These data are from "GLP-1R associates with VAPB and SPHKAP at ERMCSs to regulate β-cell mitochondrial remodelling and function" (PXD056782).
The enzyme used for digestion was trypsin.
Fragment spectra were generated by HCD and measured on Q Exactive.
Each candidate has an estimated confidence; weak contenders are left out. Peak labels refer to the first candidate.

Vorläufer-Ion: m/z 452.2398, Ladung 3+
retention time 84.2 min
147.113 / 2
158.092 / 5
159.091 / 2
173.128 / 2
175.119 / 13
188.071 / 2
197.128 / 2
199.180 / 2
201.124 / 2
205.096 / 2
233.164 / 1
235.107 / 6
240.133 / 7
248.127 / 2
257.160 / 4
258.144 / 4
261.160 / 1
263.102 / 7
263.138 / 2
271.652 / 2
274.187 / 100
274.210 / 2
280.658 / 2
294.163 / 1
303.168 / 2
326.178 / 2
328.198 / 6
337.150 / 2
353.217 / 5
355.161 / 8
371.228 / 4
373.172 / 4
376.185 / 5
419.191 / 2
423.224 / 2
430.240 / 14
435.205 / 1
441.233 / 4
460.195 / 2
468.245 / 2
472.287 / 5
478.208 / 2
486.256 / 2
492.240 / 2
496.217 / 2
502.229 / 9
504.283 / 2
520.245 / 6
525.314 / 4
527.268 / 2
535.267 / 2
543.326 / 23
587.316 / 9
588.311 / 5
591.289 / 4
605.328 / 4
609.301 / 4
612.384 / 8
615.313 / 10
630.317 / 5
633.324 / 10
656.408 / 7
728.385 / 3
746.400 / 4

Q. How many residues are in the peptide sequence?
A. Residue count: 11.

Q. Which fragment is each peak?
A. 175.119 y1, 274.187 y2, 205.096 y3^2, 496.217 y4, 609.301 y5, 258.144 b2, 373.172 b3, 520.245 b4, 633.324 b5, 746.400 b6, 158.092 y1-NH3, 257.160 y2-NH3, 478.208 y4-H2O, 591.289 y5-H2O, 240.133 b2-H2O, 355.161 b3-H2O, 502.229 b4-H2O, 615.313 b5-H2O, 492.240 a4, 605.328 a5, 173.128 internal-LS-CO, 201.124 internal-LS, 233.164 internal-FI-CO, 235.107 internal-DF-CO, 261.160 internal-FI, 263.102 internal-DF, 376.185 internal-DFI, 504.283 internal-KDFI

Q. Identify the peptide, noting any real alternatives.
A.
- EKDFIILSC[Dioxidation]VR (90%)

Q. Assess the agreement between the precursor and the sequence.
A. m/z calculated: 452.2394. Resulting error: +1.0 ppm.

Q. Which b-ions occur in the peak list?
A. b2, b3, b4, b5 and b6.

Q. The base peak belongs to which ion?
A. Ion y2 is the peak at m/z 274.187: the last 2 residues (VR), charge 1+.

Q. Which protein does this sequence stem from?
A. Regulator of nonsense transcripts 1 (Upf1, A0A0U1RS25), residues 839 to 849.